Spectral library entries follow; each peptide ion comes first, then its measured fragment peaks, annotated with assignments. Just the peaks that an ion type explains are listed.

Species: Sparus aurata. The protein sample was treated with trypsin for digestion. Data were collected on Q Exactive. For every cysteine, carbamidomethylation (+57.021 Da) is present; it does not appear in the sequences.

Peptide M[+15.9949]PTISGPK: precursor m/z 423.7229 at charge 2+
- 60.045 21 [Imm-S]
- 70.066 627 [Imm-P]
- 74.060 55 [Imm-T]
- 84.081 191 [Imm-K-NH3]
- 86.097 217 [Imm-L/I]
- 101.107 22 [Imm-K]
- 120.047 44 [a1]
- 127.086 22 [int. GP-CO]
- 129.102 140 [y1-H2O]
- 130.086 36 [y1-NH3]
- 147.112 77 [y1]
- 155.081 26 [int. GP]
- 171.112 42 [int. PT-CO]
- 181.096 202 [b2-CH4SO]
- 187.143 16 [int. TI-CO]
- 199.107 30 [int. PT]
- 215.138 18 [int. TI]
- 217.099 45 [a2]
- 226.154 52 [y2-H2O]
- 244.164 154 [y2]
- 245.094 91 [b2]
- 301.185 252 [y3]
- 350.203 118 [y7++]
- 370.206 17 [y4-H2O]
- 388.217 343 [y4]
- 391.722 999 [prec-CH4SO++]
- 414.715 35 [prec-H2O++]
- 501.300 81 [y5]
- 539.280 161 [b6-CH4SO]
- 584.337 57 [y6-H2O]
- 602.347 162 [y6]
- 699.399 218 [y7]
Reliability: almost certain

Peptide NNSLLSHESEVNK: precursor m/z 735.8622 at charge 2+
- 110.071 196 [Imm-H]
- 129.102 934 [y1-H2O]
- 130.086 230 [y1-NH3]
- 147.112 493 [y1]
- 212.066 359 [b2-NH3]
- 214.118 111 [int. VN]
- 229.092 932 [b2]
- 243.144 149 [y2-H2O]
- 244.128 246 [y2-NH3]
- 261.155 858 [y2]
- 298.114 857 [b3-H2O]
- 299.097 104 [b3-NH3]
- 316.124 615 [b3]
- 354.139 203 [int. SHE]
- 360.223 190 [y3]
- 411.197 421 [b4-H2O]
- 429.206 176 [b4]
- 576.297 407 [y5]
- 705.338 268 [y6]
- 726.854 137 [prec-H2O++]
- 727.354 225 [prec-H2O++ isotope]
- 842.394 308 [y7]
- 911.414 175 [y8-H2O]
- 929.429 999 [y8]
- 1042.510 688 [y9]
- 1111.498 142 [b10]
- 1155.592 306 [y10]
- 1210.557 238 [b11]
Reliability: almost certain